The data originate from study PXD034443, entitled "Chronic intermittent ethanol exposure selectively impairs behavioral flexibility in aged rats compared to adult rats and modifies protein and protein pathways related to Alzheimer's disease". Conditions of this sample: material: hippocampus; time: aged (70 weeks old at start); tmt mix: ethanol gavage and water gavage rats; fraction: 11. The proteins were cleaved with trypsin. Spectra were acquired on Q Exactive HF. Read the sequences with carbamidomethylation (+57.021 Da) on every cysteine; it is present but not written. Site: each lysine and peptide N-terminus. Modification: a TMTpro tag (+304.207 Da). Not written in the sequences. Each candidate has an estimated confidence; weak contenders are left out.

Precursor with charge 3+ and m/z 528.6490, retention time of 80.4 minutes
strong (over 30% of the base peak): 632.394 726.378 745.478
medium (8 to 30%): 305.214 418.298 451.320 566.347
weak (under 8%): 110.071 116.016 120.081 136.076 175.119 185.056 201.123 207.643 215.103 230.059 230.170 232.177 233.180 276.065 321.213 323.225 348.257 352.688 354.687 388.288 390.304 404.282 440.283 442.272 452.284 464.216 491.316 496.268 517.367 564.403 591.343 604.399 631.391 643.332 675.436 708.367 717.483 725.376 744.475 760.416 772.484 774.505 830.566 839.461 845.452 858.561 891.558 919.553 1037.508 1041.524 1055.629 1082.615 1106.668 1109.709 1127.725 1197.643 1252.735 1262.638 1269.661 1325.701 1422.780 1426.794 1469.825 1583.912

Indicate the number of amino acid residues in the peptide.
The peptide is 8 residues long.

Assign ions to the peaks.
internal-VD 215.103; internal-CD 276.065; cleaved tag 305.214; y3-18^2 354.687; a1 390.304; b1 418.298; y1 451.320; b2 517.367; y2 566.347; a3 604.399; b3 632.394; y3-18 708.367; a4 717.483; y3 726.378; b4 745.478; a5 830.566; y4 839.461; b5 858.561

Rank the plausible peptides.
LVDIICDK - firm

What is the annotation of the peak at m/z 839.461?
mz=839.461; ion=y4; description=the last 4 residues (ICDK), charge 1+

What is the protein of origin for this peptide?
Ras-related protein Rab-3C (Rab3c, P62824), residues 187 to 194; the same sequence is also encoded elsewhere (other genes: 1).